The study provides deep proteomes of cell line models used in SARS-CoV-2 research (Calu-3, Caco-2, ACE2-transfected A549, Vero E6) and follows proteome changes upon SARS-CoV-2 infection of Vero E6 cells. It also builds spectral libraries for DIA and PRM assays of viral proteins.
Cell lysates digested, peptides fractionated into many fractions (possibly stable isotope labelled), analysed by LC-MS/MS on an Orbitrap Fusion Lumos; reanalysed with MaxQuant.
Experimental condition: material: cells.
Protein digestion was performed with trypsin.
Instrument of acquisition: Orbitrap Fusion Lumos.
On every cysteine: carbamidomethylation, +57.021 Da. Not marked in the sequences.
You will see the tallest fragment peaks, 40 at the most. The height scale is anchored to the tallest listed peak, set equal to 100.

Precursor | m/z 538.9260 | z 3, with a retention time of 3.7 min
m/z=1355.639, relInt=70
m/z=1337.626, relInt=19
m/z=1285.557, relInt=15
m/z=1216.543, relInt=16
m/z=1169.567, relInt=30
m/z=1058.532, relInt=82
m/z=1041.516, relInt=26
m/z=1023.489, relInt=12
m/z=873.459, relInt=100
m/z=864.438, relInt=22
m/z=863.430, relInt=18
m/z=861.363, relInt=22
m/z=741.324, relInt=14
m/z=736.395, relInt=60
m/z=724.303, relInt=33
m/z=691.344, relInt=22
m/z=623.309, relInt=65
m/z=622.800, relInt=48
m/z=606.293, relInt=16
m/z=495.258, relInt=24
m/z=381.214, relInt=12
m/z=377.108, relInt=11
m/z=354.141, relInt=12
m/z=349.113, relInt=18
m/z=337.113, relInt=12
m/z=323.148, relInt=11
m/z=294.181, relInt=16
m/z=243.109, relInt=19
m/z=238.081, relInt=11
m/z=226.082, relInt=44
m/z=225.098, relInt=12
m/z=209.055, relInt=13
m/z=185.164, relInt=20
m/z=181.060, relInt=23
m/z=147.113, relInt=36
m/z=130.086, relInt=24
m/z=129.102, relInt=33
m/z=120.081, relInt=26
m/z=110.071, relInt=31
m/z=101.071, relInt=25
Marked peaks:
y1	147.11
y2	294.18
y3	381.21
y4	495.26
y5	623.31
y6	736.40
y7	873.46
y9	1058.53
y11 2+	622.80
b2	243.11
y1-H2O	129.10
y1-NH3	130.09
y5-NH3	606.29
y9-NH3	1041.52
y10-H2O	1169.57
y12-NH3	1355.64
b2-H2O	225.10
b2-NH3	226.08
b3-NH3	354.14
b7-H2O	724.30
b8-H2O	861.36
b11-H2O	1216.54
a1	101.07
GQH internal	323.15
Imm-H	110.07
Imm-F	120.08
Match: QNQGEGQHLQNSFK, 0.99
Modified residues: none; Monoisotopic mass: 1613.7546 Da; Precursor mass error: +1.0 ppm; Intensity explained: 80%; Bond coverage: 10 of 13; Neutral mass: 1613.756 Da